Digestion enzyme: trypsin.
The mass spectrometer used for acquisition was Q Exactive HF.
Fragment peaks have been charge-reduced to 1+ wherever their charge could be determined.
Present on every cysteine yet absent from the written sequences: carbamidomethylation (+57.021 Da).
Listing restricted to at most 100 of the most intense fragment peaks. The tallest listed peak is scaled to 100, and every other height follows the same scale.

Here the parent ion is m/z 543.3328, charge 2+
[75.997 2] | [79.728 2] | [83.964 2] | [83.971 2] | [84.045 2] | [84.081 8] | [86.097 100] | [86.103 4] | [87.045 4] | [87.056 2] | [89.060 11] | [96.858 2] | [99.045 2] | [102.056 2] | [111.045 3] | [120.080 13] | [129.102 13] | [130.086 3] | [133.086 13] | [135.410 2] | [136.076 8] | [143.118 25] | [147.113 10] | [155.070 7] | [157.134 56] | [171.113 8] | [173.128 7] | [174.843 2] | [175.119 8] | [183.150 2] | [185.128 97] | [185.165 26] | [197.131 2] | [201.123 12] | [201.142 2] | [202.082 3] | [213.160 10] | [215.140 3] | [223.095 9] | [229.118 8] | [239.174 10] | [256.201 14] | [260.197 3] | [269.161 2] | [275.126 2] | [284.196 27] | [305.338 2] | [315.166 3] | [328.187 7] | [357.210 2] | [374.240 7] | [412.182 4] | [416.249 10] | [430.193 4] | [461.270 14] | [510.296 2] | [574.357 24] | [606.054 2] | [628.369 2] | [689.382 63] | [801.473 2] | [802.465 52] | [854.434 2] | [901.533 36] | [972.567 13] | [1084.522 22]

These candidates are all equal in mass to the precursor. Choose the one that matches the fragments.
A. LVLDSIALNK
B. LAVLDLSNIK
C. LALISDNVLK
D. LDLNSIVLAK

Option B.

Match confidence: firm
Fragment annotation: 84.08 immonium K-NH3, 86.10 immonium L/I, 87.06 immonium N, 129.10 y1-H2O, 130.09 y1-NH3, 143.12 int(AV-CO), 147.11 y1, 157.13 a2, 171.11 int(AV), 173.13 int(LS-CO), 185.13 b2, 185.17 int(VL-CO), 201.12 int(LS), 202.08 int(SN), 213.16 int(VL), 229.12 int(LD), 256.20 a3, 260.20 y2, 284.20 b3, 315.17 int(LSN), 328.19 int(VLD), 357.21 y3-NH3, 374.24 y3, 430.19 int(DLSN), 461.27 y4, 574.36 y5, 689.38 y6, 802.47 y7, 901.53 y8, 972.57 y9